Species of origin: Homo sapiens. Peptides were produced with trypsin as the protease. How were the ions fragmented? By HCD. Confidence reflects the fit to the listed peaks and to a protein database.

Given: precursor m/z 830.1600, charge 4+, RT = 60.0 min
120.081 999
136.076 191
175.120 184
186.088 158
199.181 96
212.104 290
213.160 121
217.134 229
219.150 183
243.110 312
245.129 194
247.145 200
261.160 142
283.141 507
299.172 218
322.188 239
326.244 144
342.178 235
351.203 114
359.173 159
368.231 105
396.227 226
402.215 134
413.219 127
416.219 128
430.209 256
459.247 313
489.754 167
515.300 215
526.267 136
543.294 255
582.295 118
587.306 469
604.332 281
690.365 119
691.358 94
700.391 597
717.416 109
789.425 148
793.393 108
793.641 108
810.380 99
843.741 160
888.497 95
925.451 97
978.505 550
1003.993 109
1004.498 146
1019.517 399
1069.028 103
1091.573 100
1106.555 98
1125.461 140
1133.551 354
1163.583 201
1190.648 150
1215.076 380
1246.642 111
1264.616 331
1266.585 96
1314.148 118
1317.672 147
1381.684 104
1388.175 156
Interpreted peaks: 175.120 (y(1)) | 322.188 (y(2)) | 459.247 (y(3)) | 587.306 (y(4)) | 700.391 (y(5)) | 416.219 (y(6)^2) | 978.505 (y(7)) | 489.754 (y(7)^2) | 1106.555 (y(8)) | 1163.583 (y(9)) | 582.295 (y(9)^2) | 1381.684 (y(11)) | 1069.028 (y(17)^2) | 1133.551 (y(18)^2) | 1215.076 (y(19)^2) | 810.380 (y(19)^3) | 1264.616 (y(20)^2) | 1314.148 (y(21)^2) | 925.451 (y(22)^3) | 245.129 (b(2)) | 359.173 (b(3)) | 430.209 (b(4)) | 543.294 (b(5)) | 690.365 (b(6)) | 789.425 (b(7)) | 888.497 (b(8)) | 1003.993 (b(17)^2) | 526.267 (b(5)-17) | 217.134 (a(2)) | 402.215 (a(4)) | 515.300 (a(5)) | 186.088 (internal NA) | 212.104 (internal PN) | 219.150 (internal FV-28) | 247.145 (internal FV) | 261.160 (internal LF) | 283.141 (internal PNA) | 299.172 (internal NAL) | 396.227 (internal PNAL) | 120.081 (imm. F) | 136.076 (imm. Y) | 1004.498 (b(17)^2+i)
First choice: FPNALFVVYEQMRPQDAFGQFMLQHFR selected as M+1
Confidence: 90%
Other candidates: n/a
Intensity explained: 74%
Bond coverage: 20 of 26
Protein: tRNA wybutosine-synthesizing protein 4 (LCMT2, O60294)
Organism: Homo sapiens